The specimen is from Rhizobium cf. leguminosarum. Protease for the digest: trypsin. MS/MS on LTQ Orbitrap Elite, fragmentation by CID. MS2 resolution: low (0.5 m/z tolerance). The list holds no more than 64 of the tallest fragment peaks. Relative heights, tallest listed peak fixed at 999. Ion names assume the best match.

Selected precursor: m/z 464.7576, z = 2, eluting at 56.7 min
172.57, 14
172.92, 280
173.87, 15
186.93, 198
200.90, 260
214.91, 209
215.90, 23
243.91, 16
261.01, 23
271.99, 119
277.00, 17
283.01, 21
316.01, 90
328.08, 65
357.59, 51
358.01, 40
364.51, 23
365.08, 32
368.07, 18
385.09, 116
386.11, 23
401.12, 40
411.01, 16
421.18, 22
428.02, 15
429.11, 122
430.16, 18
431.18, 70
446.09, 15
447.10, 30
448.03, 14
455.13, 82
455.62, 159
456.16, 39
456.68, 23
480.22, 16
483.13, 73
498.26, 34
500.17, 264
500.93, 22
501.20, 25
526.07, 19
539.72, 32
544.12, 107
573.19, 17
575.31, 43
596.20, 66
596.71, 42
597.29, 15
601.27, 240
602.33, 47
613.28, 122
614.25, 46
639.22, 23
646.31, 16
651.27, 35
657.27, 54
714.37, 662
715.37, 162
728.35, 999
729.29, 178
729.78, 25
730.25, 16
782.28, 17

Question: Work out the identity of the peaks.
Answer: [(271.99, "y(2) +PR"), (385.09, "y(3) +L"), (500.17, "y(4) +D"), (613.28, "y(5) +L"), (728.35, "y(6) +D"), (421.18, "y(7) 2+ +I"), (200.90, "b(2) +SI"), (316.01, "b(3) +D"), (429.11, "b(4) +L"), (544.12, "b(5) +D"), (657.27, "b(6) +L"), (483.13, "y(4)-NH3"), (596.20, "y(5)-NH3"), (639.22, "b(6)-H2O"), (172.92, "a(2)"), (401.12, "a(4)"), (455.62, "parent-H2O 2+"), (386.11, "y(3) isotope"), (430.16, "b(4) isotope"), (614.25, "y(5) isotope"), (729.29, "y(6) isotope")]

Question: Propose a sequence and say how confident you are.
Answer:
  SIDLDLPR (confidence 0.99)

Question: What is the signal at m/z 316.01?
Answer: mz=316.01; ion=b(3); description=the first 3 residues (SID), charge 1+